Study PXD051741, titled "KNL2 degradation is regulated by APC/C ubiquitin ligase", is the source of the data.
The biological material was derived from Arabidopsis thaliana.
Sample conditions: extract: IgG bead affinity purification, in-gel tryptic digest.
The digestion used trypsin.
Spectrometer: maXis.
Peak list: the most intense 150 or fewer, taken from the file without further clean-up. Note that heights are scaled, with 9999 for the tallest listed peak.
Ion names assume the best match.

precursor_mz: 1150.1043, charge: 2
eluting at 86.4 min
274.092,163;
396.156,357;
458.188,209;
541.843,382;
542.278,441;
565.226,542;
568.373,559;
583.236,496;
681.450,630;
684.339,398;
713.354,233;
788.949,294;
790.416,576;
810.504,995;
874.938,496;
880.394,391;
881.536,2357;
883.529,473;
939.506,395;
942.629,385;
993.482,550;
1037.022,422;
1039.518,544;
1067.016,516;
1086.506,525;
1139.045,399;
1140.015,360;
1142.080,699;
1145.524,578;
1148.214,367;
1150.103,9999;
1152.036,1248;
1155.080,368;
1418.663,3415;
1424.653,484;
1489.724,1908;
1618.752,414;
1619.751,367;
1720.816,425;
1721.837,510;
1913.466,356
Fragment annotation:
* 568.373 = b5
* 681.450 = b6
* 810.504 = b7
* 881.536 = b8
* 1037.022 = y18^2
* 1150.103 = prec^2
* 1418.663 = y12
* 1489.724 = y13
* 1618.752 = y14
* 1619.751 = y14+i
Candidate: LLLDLLEAPDPC[Carbamidomethyl]TLENFLGR (prob. 90%)
Formula: C103H167N25O32S | Calculated monoisotopic mass: 2298.1930 Da | Error: +0.5 ppm | Bonds covered: 5 of 19 | Precursor neutral mass: 2298.194 Da